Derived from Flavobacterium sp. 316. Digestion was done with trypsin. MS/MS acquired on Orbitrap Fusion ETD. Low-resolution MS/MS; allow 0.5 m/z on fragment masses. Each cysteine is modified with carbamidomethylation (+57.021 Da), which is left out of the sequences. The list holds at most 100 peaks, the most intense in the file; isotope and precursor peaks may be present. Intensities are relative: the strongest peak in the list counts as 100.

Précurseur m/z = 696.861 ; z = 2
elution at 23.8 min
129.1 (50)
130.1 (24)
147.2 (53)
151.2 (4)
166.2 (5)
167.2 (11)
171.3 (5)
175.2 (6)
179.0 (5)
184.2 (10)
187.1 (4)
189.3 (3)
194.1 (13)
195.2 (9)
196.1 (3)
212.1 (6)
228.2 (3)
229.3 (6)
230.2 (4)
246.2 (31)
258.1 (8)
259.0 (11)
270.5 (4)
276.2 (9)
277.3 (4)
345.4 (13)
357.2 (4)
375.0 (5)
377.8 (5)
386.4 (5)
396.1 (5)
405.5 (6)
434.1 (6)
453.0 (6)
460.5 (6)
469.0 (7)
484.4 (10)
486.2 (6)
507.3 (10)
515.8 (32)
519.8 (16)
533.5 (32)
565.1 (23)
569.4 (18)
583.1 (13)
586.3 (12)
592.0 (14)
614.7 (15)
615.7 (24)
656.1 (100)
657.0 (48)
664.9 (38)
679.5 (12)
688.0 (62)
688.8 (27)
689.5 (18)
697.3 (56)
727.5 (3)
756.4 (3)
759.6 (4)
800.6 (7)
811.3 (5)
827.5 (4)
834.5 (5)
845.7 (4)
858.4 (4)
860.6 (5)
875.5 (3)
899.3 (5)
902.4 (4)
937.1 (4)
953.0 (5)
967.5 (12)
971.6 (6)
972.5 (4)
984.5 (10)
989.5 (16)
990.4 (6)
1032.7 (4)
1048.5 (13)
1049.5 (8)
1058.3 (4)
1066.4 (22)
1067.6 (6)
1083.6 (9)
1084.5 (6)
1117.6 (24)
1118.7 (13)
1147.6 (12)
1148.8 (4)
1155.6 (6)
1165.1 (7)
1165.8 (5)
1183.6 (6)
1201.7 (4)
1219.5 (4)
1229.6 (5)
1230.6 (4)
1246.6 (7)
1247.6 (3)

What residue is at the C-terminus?
K, that is, lysine.

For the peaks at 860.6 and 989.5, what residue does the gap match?
Between the peaks lies a gap of 128.9, matching glutamate (E), for which the residue mass is 129.0.

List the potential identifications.
QM(ox)KETREEVVK
Certainty: near certain
Not ruled out: n/a

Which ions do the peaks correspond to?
[(147.2, "y1 +K"), (246.2, "y2 +V"), (345.4, "y3 +V"), (759.6, "y6 +REE"), (860.6, "y7 +T"), (989.5, "y8 +E"), (1117.6, "y9 +K"), (276.2, "b2 +QM(ox)"), (533.5, "b4 +KE"), (1048.5, "b8"), (1147.6, "b9 +V"), (129.1, "y1-H2O"), (228.2, "y2-H2O"), (229.3, "y2-NH3"), (586.3, "y5-NH3"), (971.6, "y8-H2O"), (258.1, "b2-H2O"), (259.0, "b2-NH3"), (902.4, "b7-NH3"), (1229.6, "b10-NH3"), (688.0, "parent-H2O++"), (688.8, "parent-NH3++"), (990.4, "y8 13C"), (1049.5, "b8 13C"), (1118.7, "y9 13C"), (1230.6, "b10-NH3 13C")]

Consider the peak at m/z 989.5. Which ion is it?
The identity of the m/z 989.5 peak is y8: the last 8 residues (ETREEVVK), charge 1+.

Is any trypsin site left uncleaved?
Cleavage was missed after K3 and R6, for a total of 2.

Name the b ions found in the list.
b2, b4, b8 and b9.